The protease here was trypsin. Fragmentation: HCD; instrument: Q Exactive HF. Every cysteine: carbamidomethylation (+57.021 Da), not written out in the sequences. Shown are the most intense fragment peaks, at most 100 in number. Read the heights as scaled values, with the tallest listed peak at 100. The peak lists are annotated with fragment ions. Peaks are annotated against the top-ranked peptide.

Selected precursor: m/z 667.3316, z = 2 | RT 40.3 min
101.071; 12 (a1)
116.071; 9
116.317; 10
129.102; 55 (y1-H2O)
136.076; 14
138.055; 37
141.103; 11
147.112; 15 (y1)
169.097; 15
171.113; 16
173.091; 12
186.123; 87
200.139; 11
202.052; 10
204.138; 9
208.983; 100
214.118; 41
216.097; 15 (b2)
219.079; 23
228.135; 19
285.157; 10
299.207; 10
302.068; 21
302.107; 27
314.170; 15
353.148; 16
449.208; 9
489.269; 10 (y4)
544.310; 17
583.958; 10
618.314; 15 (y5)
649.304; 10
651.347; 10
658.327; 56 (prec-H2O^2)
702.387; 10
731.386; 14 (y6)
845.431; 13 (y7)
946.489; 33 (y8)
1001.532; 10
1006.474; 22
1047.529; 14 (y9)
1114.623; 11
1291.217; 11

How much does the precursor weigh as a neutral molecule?
M = (m/z − 1.00728) × 2 = 1332.649 Da.

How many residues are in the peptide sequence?
12 residues.

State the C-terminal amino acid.
K, that is, lysine.

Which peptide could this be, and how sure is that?
QSATTNIENVEK [99%]

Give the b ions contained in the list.
b2.

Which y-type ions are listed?
y1, y4, y5, y6, y7, y8 and y9.

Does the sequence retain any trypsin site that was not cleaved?
No missed sites.

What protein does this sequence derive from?
Flagellar hook-length control protein-like C-terminal domain-containing protein (BSQ49_10990, A0A3Q8CDB5, Liquorilactobacillus hordei), residues 10 to 21.